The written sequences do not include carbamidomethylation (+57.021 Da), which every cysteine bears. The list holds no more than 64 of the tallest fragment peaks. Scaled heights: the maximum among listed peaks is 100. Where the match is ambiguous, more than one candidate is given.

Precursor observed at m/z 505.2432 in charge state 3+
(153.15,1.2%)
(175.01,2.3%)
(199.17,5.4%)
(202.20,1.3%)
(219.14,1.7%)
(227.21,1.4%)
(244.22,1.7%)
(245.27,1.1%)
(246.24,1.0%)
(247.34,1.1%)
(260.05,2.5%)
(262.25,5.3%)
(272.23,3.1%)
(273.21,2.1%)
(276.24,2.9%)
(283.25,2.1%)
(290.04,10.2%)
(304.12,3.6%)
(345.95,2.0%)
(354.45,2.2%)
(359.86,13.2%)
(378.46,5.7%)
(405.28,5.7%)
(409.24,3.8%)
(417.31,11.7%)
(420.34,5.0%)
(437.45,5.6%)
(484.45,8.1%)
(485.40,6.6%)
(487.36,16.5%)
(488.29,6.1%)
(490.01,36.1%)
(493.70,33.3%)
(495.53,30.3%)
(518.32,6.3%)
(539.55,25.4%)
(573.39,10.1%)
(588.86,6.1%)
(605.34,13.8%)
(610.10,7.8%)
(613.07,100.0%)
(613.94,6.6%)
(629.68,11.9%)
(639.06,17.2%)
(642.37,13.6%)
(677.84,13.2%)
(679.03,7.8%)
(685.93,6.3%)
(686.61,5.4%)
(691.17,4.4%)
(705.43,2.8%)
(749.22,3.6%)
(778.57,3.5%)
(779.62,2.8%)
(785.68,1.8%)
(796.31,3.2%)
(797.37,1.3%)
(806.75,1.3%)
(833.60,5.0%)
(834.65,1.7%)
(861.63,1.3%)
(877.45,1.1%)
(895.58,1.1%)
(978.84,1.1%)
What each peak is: 175.01 -> y1, 276.24 -> y2, 290.04 -> b2, 359.86 -> y6^2, 490.01 -> y8^2, 518.32 -> y4, 539.55 -> y9^2, 613.07 -> y10^2, 677.84 -> y11^2, 796.31 -> b6, 797.37 -> b6 M+1
Best match: CEFVMEVTNKTR
Certainty: 99%
Chemical formula: C63H104N18O21S2; Monoisotopic mass: 1512.7065 Da; Mass error: +0.8 ppm; Explained intensity: 40%; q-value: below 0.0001

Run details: Digestion enzyme: trypsin. Low-resolution MS/MS; allow 0.5 m/z on fragment masses.